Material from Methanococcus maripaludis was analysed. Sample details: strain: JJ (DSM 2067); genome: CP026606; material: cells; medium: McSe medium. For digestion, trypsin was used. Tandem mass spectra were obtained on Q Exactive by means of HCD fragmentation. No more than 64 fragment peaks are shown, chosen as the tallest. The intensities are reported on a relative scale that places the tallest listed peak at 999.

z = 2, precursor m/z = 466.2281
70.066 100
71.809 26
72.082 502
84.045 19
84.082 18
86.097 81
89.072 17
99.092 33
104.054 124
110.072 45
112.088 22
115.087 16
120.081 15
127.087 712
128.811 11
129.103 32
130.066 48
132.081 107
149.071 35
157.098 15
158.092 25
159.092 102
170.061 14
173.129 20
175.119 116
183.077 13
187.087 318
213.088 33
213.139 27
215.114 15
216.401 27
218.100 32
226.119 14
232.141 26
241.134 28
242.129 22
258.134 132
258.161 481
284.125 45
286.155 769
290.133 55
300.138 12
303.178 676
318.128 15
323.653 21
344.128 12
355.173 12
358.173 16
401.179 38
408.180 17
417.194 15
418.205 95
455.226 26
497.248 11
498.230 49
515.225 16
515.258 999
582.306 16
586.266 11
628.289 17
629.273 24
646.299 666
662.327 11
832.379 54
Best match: VWMPDAGR (prob. 99%)
Modified residues: none
Chemical formula: C41H62N12O11S
Calculated monoisotopic mass: 930.4382 Da
Share of listed intensity explained: 74%
Bond coverage: 7 of 7
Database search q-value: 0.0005
Observed mass: 930.442 Da
Order taken from the database: none
Ion assignments: 515.258 = y5 | 286.155 = b2 | 303.178 = y3 | 646.299 = y6 | 72.082 = imm V | 258.161 = a2 | 258.134 = y5^2 | 104.054 = imm M | 175.119 = y1 | 159.092 = imm W | 70.066 = imm P | 418.205 = y4 | 290.133 = int. WM-CO | 832.379 = y7 | 498.230 = y5-NH3 | 284.125 = int. PDA | 401.179 = y4-NH3 | 213.088 = int. PD | 232.141 = y2 | 158.092 = y1-NH3 | 629.273 = b5 | 112.088 = imm R-NH3 | 323.653 = y6^2 | 408.180 = y7-NH3^2 | 628.289 = y6-H2O | 417.194 = b3 | 215.114 = y2-NH3 | 318.128 = int. WM | 344.128 = int. MPD | 497.248 = y5-H2O